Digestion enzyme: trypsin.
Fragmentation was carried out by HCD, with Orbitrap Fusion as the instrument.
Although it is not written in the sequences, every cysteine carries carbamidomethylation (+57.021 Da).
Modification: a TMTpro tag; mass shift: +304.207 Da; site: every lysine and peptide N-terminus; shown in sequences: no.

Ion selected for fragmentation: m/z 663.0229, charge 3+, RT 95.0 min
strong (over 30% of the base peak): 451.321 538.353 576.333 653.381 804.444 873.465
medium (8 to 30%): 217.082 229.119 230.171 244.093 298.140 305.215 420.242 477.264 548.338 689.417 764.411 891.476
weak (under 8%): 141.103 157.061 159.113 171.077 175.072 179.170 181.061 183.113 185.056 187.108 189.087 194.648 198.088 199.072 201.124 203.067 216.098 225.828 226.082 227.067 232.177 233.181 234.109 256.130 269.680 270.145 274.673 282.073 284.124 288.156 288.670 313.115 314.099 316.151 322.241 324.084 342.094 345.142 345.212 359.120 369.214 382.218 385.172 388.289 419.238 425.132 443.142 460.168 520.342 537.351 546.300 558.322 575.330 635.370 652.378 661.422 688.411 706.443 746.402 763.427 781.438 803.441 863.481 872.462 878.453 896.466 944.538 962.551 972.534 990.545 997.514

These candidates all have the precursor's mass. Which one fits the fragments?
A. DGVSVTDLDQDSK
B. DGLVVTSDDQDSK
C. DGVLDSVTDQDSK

DGVLDSVTDQDSK, listed as C. Matched b and y ions stand at 10 for A, 9 for B and 14 for C.

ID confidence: 99%
Fragment ions:
451.321: y1
538.353: y2
269.680: y2 2+
653.381: y3
781.438: y4
896.466: y5
997.514: y6
420.242: b1
477.264: b2
576.333: b3
689.417: b4
804.444: b5
891.476: b6
990.545: b7
520.342: y2-H2O
635.370: y3-H2O
763.427: y4-H2O
764.411: y4-NH3
382.218: y4-H2O 2+
878.453: y5-H2O
558.322: b3-H2O
873.465: b6-H2O
972.534: b7-H2O
548.338: a3
661.422: a4
863.481: a6
962.551: a7
159.113: int. SV-CO
175.072: int. DS-CO
183.113: int. VT-H2O
185.056: int. DS-H2O
187.108: int. SV
189.087: int. TD-CO
199.072: int. TD-H2O
201.124: int. VT
203.067: int. DS
216.098: int. DQ-CO
217.082: int. TD
229.119: int. LD
244.093: int. DQ
270.145: int. SVT-H2O
288.156: int. SVT
298.140: int. LDS-H2O
316.151: int. LDS
345.142: int. TDQ
359.120: int. DQD
460.168: int. TDQD
305.215: intact tag